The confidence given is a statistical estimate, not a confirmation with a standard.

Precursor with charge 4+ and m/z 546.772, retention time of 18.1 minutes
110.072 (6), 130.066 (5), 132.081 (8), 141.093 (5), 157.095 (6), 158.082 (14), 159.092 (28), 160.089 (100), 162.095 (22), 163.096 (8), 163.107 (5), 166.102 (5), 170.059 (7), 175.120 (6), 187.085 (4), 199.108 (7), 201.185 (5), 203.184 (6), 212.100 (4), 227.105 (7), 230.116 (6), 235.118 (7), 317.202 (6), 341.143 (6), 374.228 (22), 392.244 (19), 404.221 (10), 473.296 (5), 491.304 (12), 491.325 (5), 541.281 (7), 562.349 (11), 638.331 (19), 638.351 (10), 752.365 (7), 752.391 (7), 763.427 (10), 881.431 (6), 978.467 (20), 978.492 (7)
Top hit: [+304.2054]-SVASGGWQEPENPHTQR (99%)
Modifications: an iTRAQ 8-plex tag on the N-terminus | Calculated monoisotopic mass: 2183.0662 Da | Protein: Dynactin subunit 4 (Dctn4, Q8CBY8) | Residues: 127-143 | Species: Mus musculus | Order not shown by the fragments: S4-G6, W7-E9, T15-Q16
Annotation:
110.072 6 imm H
130.066 5 ?
132.081 8 ?
141.093 5 ?
157.095 6 ?
158.082 14 ?
159.092 28 imm W
160.089 100 ?
162.095 22 ?
163.096 8 ?
163.107 5 ?
166.102 5 ?
170.059 7 ?
175.120 6 y1
187.085 4 ?
199.108 7 ?
201.185 5 ?
203.184 6 ?
212.100 4 ?
227.105 7 ?
230.116 6 ?
235.118 7 ?
317.202 6 ?
341.143 6 internal-PEN
374.228 22 ?
392.244 19 b1
404.221 10 y3
473.296 5 b2-H2O
491.304 12 b2
491.325 5 ?
541.281 7 y4
562.349 11 b3
638.331 19 y5
638.351 10 ?
752.365 7 ?
752.391 7 y6
763.427 10 b6
881.431 6 y7
978.467 20 y8
978.492 7 ?

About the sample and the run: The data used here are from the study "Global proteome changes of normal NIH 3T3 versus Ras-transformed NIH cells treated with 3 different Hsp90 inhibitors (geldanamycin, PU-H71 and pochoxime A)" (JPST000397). The biological source of the sample is Mus musculus. The protein sample was treated with trypsin for digestion. The instrument used was TripleTOF 5600.